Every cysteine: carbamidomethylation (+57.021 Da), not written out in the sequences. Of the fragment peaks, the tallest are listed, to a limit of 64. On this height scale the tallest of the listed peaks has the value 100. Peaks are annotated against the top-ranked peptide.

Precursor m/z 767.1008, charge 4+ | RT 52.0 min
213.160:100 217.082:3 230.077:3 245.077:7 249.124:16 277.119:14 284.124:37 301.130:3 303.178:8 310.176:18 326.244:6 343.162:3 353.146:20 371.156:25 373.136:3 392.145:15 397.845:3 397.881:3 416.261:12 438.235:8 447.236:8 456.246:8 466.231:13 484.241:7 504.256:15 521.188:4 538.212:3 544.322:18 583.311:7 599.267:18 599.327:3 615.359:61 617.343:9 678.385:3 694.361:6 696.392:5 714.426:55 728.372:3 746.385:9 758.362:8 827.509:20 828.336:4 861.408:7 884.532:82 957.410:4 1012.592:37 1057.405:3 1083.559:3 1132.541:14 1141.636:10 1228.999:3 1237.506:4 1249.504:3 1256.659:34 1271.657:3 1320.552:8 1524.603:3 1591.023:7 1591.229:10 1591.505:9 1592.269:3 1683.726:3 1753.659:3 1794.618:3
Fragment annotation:
m/z 310.18: y2
m/z 447.24: y3
m/z 504.26: y4
m/z 617.34: y5
m/z 746.39: y6
m/z 861.41: y7
m/z 1132.54: y9
m/z 1683.73: y13
m/z 213.16: b2
m/z 326.24: b3
m/z 696.39: b7
m/z 728.37: y6-H2O
m/z 678.39: b7-H2O
m/z 284.12: int(PAD)
m/z 343.16: int(IDN)
m/z 371.16: int(PADS)
m/z 484.24: int(PADSI)
m/z 599.27: int(PADSID)
Suggested sequence: IVIPADSIDNDNDYCIDRDDELGHYK
Confidence: 0.90
Error: +0.7 ppm; Bond coverage: 11 of 25; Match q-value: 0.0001; From protein: Putative macroglobulin/complement (A0A3Q0KJ08); Location: 663-688; Neutral mass: 3064.374 Da; Order not fixed by the main ion series: I1-V2, P4-S7, I8-D13, Y14-D17, R18-D19, Y25-K26
Probably co-isolated: FEDEQGLVAQLQR (2+), giving b2 277.12, y2 303.18, b3 392.15, y3 416.26, b4 521.19, y4 544.32, y5 615.36, y6 714.43, y7 827.51, y8 884.53, y9 1012.59, y10 1141.64, y11 1256.66

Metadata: Species: Schistosoma mansoni. Recorded for this sample: material: esophageal fragment; time: adult, 45 days after mouse infection. Protease: trypsin.